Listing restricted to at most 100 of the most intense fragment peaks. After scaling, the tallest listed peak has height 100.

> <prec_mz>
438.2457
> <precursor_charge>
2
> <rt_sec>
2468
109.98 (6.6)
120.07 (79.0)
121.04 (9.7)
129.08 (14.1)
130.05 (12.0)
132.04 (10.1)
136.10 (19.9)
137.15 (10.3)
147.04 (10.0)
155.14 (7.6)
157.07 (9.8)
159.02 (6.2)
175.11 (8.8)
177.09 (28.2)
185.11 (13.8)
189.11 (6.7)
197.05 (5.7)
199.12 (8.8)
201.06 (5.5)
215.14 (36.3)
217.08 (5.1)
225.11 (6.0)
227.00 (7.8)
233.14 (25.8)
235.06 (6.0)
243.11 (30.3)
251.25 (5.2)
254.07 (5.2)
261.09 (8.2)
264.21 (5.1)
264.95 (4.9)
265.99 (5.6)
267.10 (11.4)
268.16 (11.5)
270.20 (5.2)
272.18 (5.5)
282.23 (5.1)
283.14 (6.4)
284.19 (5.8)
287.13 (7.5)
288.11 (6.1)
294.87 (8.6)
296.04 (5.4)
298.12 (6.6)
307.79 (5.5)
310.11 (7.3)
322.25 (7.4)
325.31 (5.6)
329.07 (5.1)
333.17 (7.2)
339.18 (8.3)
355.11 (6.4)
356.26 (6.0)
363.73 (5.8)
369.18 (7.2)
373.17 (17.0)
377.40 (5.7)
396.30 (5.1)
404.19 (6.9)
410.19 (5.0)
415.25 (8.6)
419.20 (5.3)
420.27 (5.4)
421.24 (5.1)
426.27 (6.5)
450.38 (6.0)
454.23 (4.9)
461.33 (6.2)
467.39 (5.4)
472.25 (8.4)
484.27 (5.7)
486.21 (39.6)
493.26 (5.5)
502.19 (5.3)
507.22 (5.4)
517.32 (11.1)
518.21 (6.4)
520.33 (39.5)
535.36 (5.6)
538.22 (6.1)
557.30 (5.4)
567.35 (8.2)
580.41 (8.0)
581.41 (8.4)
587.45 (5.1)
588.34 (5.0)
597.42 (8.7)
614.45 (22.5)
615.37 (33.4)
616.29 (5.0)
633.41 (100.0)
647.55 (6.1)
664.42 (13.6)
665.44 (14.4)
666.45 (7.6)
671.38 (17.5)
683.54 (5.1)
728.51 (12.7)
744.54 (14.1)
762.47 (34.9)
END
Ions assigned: 185.11 (y1 +R[Label:13C(6)15N(4)]), 272.18 (y2 +S), 373.17 (y3 +T), 520.33 (y4 +F), 633.41 (y5 +L), 762.47 (y6 +E), 243.11 (b2 +LE), 225.11 (b2-H2O), 215.14 (a2), 120.07 (immonium F)
Rank 1: LELFTSR[Label:13C(6)15N(4)]
P(correct): 99%
Molecular formula: C33[13C]6H64N6[15N]4O12
Theoretical neutral mass: 874.4788 Da
Intensity explained: 32%
Bond coverage: 6 of 6
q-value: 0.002
Observed mass: 874.477 Da
Residues whose order the peaks leave open: none

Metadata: Source species: Homo sapiens. Conditions of this sample: strain: HEK293 Flp-In T-REx; material: whole cell lysate; medium: SILAC DMEM high glucose with 10% dialyzed FBS; time: 72 h after siRNA transfection; silac mix: TRABD siRNA versus non-targeting siRNA. The sample was digested using trypsin. Instrument used: Orbitrap Ascend. Fragmentation used: HCD. MS2 resolution: low (0.5 m/z tolerance).